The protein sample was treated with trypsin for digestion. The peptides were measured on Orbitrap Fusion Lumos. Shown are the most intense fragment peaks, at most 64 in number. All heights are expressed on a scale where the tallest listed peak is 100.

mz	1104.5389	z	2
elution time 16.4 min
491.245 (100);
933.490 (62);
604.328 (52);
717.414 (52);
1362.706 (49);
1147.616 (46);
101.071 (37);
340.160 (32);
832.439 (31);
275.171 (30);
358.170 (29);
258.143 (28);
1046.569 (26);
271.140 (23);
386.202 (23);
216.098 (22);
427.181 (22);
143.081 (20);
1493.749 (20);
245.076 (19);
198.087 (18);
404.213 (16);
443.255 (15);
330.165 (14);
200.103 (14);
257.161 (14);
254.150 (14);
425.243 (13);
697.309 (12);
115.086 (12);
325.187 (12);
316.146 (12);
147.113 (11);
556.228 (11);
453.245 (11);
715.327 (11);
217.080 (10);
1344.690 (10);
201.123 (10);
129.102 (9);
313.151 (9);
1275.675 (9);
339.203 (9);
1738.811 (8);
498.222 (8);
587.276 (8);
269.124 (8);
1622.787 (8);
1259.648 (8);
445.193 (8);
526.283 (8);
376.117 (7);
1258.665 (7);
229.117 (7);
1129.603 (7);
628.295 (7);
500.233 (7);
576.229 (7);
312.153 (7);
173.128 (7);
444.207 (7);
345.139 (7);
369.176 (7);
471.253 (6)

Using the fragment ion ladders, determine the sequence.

Precursor m/z 1104.5389 at 2+ works out to 2207.063 Da neutral mass.

y ladder from the C-terminus, baseline water + proton = 19.018:
y1 147.113: +128.095 = K
y2 275.171: +128.058 = Q
y3 404.213: +129.042 = E
y4 491.245: +87.032 = S
y5 604.328: +113.083 = L/I
y6 717.414: +113.086 = L/I
y7 832.439: +115.025 = D
y8 933.490: +101.051 = T
y9 1046.569: +113.079 = L/I
y10 1147.616: +101.047 = T
y11 1275.675: +128.059 = Q
y12 1362.706: +87.031 = S
y13 1493.749: +131.043 = M
y14 1622.787: +129.038 = E
What remains between the final y ion and the whole peptide (MH+)? 585.28 = an unresolved gap

We read the b series from the N-terminus, starting from a proton (1.007):
b2 143.081: +142.074 = a gap consistent with A + A
b3 271.140: +128.059 = Q
b4 358.170: +87.030 = S
b5 471.253: +113.083 = L/I
b7 715.327: +244.074 = a gap (could be D + E, or M(+15.99) + P, in either order)

From b 471.253, y 1622.787 and the neutral mass: 115.04 = D

So far the sequence reads [142.074 Da]QSLDEMSQTLTDLLSEQK, with masses in place of the unread parts. Mass does not tell L from I, so L stands for either.

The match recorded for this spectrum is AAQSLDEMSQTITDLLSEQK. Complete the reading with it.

The gap of 142.074 is AA, calculated 142.074.
The peptide's calculated mass is 2207.063 Da.

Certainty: 99%
Peak identities:
101.071 Imm-Q
115.086 a2
129.102 y1-H2O
143.081 b2
147.113 y1
173.128 internal SL-CO
198.087 internal QS-H2O
200.103 internal AQ
201.123 internal SL
216.098 internal QS
217.080 internal TD
229.117 internal LD
245.076 internal DE
257.161 y2-H2O
258.143 y2-NH3
271.140 b3
275.171 y2
312.153 internal ITD-H2O
330.165 internal ITD
340.160 b4-H2O
345.139 internal SEQ
358.170 b4
376.117 internal DEM
386.202 y3-H2O
404.213 y3
444.207 internal QSLD
445.193 internal SLDE
453.245 b5-H2O
471.253 b5
491.245 y4
604.328 y5
697.309 b7-H2O
715.327 b7
717.414 y6
832.439 y7
933.490 y8
1046.569 y9
1129.603 y10-H2O
1147.616 y10
1275.675 y11
1344.690 y12-H2O
1362.706 y12
1493.749 y13
1622.787 y14